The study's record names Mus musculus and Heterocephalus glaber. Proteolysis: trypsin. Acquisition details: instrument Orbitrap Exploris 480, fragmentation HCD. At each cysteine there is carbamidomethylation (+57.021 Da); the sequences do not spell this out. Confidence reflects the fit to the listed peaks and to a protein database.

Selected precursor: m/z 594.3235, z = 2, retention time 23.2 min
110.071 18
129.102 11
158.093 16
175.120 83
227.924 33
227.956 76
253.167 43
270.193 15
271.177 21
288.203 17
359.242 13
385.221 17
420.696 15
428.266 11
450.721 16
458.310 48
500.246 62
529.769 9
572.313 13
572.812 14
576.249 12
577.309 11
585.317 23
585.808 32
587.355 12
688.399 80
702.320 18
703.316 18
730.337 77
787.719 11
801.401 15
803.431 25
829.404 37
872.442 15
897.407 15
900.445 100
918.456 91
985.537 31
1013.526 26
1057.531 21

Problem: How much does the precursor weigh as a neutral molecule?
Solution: Neutral mass = 2 × (m/z − 1.00728) = 1186.632 Da.

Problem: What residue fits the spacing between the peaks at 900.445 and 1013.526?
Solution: The match is leucine or isoleucine (L/I): gap 113.081, residue mass 113.084.

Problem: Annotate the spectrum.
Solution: 158.093 [y1-NH3]; 175.120 [y1]; 253.167 [b2-NH3]; 270.193 [b2]; 271.177 [y2-NH3]; 288.203 [y2]; 359.242 [y3]; 385.221 [b3]; 450.721 [b8(2+)]; 458.310 [y4]; 500.246 [b4]; 585.317 [precursor-H2O(2+)]; 585.808 [precursor-NH3(2+)]; 587.355 [y5]; 688.399 [y6]; 730.337 [b6]; 803.431 [y7]; 829.404 [b7]; 900.445 [b8]; 918.456 [y8]; 985.537 [a9]; 1013.526 [b9]; 1057.531 [y9-NH3]

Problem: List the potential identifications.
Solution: LRDDTEVAIR (99%)

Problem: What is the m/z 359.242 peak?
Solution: It is y3 at m/z 359.242: the last 3 residues (AIR), charge 1+.

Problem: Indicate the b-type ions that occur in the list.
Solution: b2, b3, b4, b6, b7, b8 and b9.

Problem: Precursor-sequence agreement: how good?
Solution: The m/z should be 594.3226 in theory, so the error is +1.6 ppm.

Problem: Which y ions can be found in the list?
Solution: y1, y2, y3, y4, y5, y6, y7 and y8.